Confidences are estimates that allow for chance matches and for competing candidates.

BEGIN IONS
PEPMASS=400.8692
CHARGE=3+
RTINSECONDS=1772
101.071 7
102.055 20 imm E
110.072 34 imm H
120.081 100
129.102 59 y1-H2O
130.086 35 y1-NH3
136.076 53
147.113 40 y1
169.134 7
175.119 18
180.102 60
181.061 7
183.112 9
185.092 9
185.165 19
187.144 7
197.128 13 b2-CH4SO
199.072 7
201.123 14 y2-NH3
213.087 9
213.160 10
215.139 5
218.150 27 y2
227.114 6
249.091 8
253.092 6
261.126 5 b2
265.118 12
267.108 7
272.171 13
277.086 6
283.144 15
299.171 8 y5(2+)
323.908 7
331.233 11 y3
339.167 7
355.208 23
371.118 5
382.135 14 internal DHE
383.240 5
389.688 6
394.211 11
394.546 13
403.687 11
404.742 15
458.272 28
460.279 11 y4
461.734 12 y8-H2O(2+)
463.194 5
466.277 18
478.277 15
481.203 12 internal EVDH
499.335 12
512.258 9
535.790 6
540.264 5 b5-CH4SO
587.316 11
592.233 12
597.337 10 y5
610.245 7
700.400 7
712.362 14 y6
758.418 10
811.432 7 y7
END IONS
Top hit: LM(ox)EVDHEIAK [high]
Formula: C51H85N13O18S
Mass error: +0.1 ppm
Measured neutral mass: 1199.586 Da
Order not fixed by the main ion series: L1-M2

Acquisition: Sample origin: Drosophila melanogaster. Cleaved with trypsin. MS/MS on Q Exactive, fragmentation by HCD.